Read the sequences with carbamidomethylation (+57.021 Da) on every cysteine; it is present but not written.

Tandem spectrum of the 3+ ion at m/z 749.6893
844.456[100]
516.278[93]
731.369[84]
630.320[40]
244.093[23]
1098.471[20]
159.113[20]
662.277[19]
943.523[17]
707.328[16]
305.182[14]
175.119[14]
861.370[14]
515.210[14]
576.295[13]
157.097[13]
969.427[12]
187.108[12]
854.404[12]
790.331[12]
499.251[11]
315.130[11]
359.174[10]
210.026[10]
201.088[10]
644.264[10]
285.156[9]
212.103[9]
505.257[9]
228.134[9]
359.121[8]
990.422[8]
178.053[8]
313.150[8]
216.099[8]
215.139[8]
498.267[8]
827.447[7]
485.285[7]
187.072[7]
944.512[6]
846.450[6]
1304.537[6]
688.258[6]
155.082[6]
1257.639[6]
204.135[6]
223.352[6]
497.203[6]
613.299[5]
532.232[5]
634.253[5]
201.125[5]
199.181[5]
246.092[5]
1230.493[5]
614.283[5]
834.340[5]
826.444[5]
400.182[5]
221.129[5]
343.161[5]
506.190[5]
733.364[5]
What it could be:
* GVQDDFQAEADQVLTNPNTGK [very high, 99%]
Cleavages seen: 15 of 20
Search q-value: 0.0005
Protein: Low-affinity glucose transporter HXT3 (HXT3, P32466)
Taxon: Saccharomyces cerevisiae
Stretches of unproven order: G1-V2, A10-Q12, P17-N18, G20-K21
Assignments: 204.135: y2, 305.182: y3, 516.278: y5, 630.320: y6, 731.369: y7, 844.456: y8, 943.523: y9, 1257.639: y12, 157.097: b2, 285.156: b3, 400.182: b4, 515.210: b5, 662.277: b6, 790.331: b7, 861.370: b8, 990.422: b9, 1304.537: b12, 187.108: y2-NH3, 498.267: y5-H2O, 499.251: y5-NH3, 613.299: y6-NH3, 826.444: y8-H2O, 497.203: b5-H2O, 644.264: b6-H2O, 187.072: int. AD, 201.088: int. AE, 212.103: int. NP, 215.139: int. LT, 216.099: int. TN, 228.134: int. VQ, 244.093: int. QD, 313.150: int. TNP, 315.130: int. ADQ, 343.161: int. VQD, 359.121: int. QDD, 506.190: int. QDDF

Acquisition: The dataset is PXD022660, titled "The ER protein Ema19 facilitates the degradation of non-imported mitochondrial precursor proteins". Organisms in this study: Chlamydomonas reinhardtii and Saccharomyces cerevisiae. The sample: material: cell lysate; medium: full medium with 2% glucose; extract: GFP-Trap co-immunoprecipitation, on-bead tryptic digest. For digestion, trypsin was used. The peptides were measured on Q Exactive HF. The software merged each recognised isotope cluster into one peak at charge 1.